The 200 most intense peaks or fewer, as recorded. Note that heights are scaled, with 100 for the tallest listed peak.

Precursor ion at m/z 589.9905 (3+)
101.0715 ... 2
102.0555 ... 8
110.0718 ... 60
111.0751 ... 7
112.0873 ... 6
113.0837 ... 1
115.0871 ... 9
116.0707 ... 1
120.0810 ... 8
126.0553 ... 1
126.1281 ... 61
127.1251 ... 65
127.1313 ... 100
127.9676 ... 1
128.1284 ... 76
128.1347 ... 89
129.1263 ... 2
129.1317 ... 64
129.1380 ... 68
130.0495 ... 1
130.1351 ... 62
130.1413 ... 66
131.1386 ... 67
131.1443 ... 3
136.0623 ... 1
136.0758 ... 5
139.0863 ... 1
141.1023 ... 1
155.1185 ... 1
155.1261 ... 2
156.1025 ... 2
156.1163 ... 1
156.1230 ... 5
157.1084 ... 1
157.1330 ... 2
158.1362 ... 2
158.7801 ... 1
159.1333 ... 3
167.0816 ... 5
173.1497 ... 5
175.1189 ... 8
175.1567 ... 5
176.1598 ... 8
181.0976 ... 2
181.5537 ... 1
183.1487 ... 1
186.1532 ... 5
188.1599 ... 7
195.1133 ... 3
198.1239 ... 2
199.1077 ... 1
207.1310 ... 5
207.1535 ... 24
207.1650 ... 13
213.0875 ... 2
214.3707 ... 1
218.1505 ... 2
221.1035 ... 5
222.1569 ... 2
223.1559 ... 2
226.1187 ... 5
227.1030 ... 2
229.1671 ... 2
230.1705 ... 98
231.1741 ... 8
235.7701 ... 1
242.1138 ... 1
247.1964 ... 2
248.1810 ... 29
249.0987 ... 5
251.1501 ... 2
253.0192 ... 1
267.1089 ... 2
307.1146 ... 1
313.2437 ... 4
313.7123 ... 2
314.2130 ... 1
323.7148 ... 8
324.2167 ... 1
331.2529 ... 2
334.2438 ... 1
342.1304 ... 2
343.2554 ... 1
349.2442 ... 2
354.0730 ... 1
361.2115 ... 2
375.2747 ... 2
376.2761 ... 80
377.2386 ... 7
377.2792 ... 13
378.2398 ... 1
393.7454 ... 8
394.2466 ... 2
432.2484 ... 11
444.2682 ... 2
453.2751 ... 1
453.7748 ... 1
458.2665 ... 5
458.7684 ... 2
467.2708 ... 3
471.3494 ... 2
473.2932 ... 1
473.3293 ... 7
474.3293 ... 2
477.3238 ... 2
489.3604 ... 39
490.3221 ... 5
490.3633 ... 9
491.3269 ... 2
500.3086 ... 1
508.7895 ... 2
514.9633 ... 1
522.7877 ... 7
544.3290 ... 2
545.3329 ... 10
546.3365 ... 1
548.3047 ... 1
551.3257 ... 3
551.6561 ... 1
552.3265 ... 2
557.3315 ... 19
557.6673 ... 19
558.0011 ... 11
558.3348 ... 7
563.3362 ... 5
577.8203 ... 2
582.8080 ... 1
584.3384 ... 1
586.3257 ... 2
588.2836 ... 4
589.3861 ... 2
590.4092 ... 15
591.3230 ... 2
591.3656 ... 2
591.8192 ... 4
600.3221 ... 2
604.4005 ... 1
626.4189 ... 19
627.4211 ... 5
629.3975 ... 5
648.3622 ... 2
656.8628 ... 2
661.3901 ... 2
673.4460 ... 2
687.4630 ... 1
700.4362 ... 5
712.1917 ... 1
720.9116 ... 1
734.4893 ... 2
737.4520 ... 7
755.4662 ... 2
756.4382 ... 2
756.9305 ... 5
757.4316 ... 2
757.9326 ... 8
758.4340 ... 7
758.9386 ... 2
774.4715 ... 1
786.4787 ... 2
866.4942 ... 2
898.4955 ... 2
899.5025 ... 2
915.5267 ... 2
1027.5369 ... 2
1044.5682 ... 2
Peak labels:
ion	m/z
reporter ion	127.13
tag ion	230.17
reporter ion	128.13
y1	376.28
reporter ion	128.13
reporter ion	129.14
reporter ion	131.14
reporter ion	130.14
reporter ion	127.13
reporter ion	129.13
reporter ion	130.14
reporter ion	126.13
immonium H	110.07
y2	489.36
prec-98^3	557.33
prec-98^3 iso1	557.67
y3	626.42
y1 iso1	377.28
prec-98^3 iso2	558.00
y2 iso1	490.36
tag ion iso1	231.17
immonium E	102.06
b3^2	323.71
b5-98^2	393.75
immonium F	120.08
prec-98^3 iso3	558.33
b1	377.24
immonium H iso1	111.08
y4-18	737.45
b7-98^2	522.79
immonium R-17	112.09
b2	490.32
b4-17	700.44
b3-17	629.40
y3 iso1	627.42
b6-98^2	458.27
int. EH-18	249.10
reporter ion	131.14
int. HL	251.15
int. EH	267.11
reporter ion	129.13
a1	349.24
y5-18	866.49
b6-98	915.53
b5-98	786.48
b5-98^2 iso1	394.25
y2-18	471.35
int. HL-28	223.16
y3^2	313.71
y4	755.47
b6-98^2 iso1	458.77
b7-98	1044.57
b2 iso1	491.33
y3^2 iso1	314.21
b1 iso1	378.24
b3^2 iso1	324.22
Call: (+229.16)-FLRAS(+79.97)EEHLK(+229.16) - 99%
Modifications: a TMT 6/10/11-plex tag on the N-terminus, phosphorylation on S5 and a TMT 6/10/11-plex tag on K10 | Elemental formula: C71[13C]8H129N18[15N]2O23P | Calculated monoisotopic mass: 1766.9486 Da | Explained intensity: 78% | Protein match: Nucleoside diphosphate kinase B (NME2, P22392) | Order not shown by the fragments: A4-E6

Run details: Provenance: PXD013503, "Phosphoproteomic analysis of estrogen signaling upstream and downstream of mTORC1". The sample under study is from Homo sapiens. Sample details: strain: MCF-7; material: cells; mixed conditions: estrogen; estrogen plus rapamycin. The instrument in this experiment was Q Exactive.